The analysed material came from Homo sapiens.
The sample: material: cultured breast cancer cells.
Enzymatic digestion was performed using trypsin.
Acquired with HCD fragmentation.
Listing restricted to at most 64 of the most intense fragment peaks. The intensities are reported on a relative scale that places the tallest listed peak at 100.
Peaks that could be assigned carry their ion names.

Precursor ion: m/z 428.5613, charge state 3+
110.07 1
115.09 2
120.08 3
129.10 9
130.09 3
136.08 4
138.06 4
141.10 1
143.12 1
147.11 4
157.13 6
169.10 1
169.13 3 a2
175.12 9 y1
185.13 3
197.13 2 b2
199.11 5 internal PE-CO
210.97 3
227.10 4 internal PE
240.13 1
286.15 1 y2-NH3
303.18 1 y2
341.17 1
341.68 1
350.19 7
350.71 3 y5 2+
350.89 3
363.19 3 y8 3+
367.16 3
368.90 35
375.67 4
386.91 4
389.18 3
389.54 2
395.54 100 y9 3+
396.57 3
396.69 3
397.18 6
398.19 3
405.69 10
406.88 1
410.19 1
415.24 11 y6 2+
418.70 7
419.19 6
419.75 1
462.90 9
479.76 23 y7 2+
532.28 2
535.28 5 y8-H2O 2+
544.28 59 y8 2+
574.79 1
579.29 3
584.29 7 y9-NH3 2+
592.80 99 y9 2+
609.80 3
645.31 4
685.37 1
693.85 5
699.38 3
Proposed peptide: VPEEERLQQR 0.99
Formula: C53H90N18O19
Theoretical neutral mass: 1282.6630 Da
Precursor mass error: -0.7 ppm
Matched intensity: 65%
Backbone bonds with an ion: 7 of 9
Protein match: Serine/threonine-protein kinase MRCK beta (CDC42BPB, Q9Y5S2)
Location: 1560-1569
Organism: Homo sapiens
Order not fixed by the main ion series: R6-Q8